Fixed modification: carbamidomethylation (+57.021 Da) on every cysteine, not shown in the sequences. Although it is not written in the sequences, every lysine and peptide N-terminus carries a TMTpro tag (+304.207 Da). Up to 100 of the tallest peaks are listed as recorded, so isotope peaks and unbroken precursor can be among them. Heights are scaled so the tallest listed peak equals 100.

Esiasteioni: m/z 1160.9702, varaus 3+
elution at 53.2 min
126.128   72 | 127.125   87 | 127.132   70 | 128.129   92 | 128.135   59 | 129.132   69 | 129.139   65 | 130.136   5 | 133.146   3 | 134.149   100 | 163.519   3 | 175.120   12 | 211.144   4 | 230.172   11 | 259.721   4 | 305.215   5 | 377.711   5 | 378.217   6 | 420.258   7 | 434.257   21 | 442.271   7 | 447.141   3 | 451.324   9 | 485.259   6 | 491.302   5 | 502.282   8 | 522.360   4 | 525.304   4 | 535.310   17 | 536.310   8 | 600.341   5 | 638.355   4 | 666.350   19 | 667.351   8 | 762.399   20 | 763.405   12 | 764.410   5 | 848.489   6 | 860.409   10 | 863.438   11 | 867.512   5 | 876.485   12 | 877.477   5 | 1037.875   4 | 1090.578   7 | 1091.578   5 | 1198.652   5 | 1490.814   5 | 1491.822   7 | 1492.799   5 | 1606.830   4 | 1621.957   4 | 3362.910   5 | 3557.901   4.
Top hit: ETMPLPLKNQDDSSLLNLTPYPMVR (90%)
Modified residues: only the fixed ones
Precursor mass error: +6.7 ppm
Intensity explained: 88%
Bonds covered: 10 of 24
Protein: Regulator of G-protein signaling 7-binding protein (Rgs7bp, Q8BQP9)
Protein positions: 218-242
Protein's organism: Mus musculus
Observed mass: 3479.889 Da
Explained peaks:
- reporter, 134.149
- reporter, 128.129
- reporter, 127.125
- reporter, 126.128
- reporter, 127.132
- reporter, 129.132
- reporter, 129.139
- reporter, 128.135
- b1, 434.257
- y6, 762.399
- b3, 666.350
- b2, 535.310
- b5, 876.485
- y6 13C, 763.405
- y1, 175.120
- y7, 863.438
- y4, 502.282
- b3 13C, 667.351
- b2 13C, 536.310
- y13 13C, 1491.822
- y9, 1090.578
- int(LNLT), 442.271
- y4-17, 485.259
- a5, 848.489
- y6 13C2, 764.410
- intact tag, 305.215
- y13, 1490.814
- reporter, 130.136
- y9 13C, 1091.578
- int(PL), 211.144
- a3, 638.355
- reporter, 133.146

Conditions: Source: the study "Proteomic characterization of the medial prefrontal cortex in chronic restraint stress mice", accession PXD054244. The origin of the sample is Mus musculus. Sample details: material: medial prefrontal cortex. Digestion was done with trypsin. The mass spectrometer used for acquisition was Orbitrap Fusion Lumos.